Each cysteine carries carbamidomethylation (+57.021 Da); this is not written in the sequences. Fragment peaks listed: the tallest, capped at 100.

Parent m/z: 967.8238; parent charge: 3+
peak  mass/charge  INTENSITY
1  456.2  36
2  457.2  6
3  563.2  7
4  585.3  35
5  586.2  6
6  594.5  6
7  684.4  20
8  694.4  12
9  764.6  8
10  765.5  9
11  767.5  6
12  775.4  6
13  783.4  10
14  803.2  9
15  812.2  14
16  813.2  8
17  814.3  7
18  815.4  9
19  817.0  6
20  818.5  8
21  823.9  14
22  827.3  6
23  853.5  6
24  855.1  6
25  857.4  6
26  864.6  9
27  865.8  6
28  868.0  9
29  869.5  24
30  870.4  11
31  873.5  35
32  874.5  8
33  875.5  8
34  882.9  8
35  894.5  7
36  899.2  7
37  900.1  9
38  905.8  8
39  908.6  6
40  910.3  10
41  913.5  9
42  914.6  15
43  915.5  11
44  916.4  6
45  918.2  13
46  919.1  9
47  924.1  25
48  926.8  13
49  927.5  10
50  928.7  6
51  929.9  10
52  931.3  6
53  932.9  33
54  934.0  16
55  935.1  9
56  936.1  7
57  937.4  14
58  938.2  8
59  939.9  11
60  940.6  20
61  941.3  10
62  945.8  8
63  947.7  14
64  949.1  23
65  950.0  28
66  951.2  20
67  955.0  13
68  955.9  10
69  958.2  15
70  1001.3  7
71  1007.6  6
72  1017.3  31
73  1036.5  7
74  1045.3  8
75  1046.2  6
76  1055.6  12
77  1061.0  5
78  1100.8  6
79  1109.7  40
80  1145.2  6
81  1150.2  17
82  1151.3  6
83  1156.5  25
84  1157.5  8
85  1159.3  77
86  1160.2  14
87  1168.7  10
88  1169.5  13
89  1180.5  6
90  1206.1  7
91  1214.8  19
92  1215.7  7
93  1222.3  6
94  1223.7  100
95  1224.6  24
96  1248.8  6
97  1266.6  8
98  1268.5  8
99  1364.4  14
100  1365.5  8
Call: DLDAVDGGAHLDSPLGLVTDAGQVEPLAR 0.99
Mods: none
Explained intensity: 42%
Backbone bonds with an ion: 11 of 28
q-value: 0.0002
Precursor neutral mass: 2900.450 Da
Residues whose order the peaks leave open: D1-S13, P14-G16, G22-Q23, P26-A28
What each peak is:
- 456.2: y4
- 585.3: y5
- 684.4: y6
- 869.5: y8
- 940.6: y9
- 1055.6: y10
- 1156.5: y11
- 818.5: y16++
- 1266.6: b13
- 767.5: b16++
- 823.9: b17++
- 873.5: b18++
- 924.1: b19++
- 1017.3: b21++
- 1109.7: b23++
- 1159.3: b24++
- 1223.7: b25++
- 1364.4: b28++
- 864.6: b18-H2O++
- 457.2: y4 iso1
- 586.2: y5 iso1
- 870.4: y8 iso1
- 1157.5: y11 iso1

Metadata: Proteins were cut into peptides with trypsin. Ions fragmented via CID. Fragment tolerance: 0.5 m/z.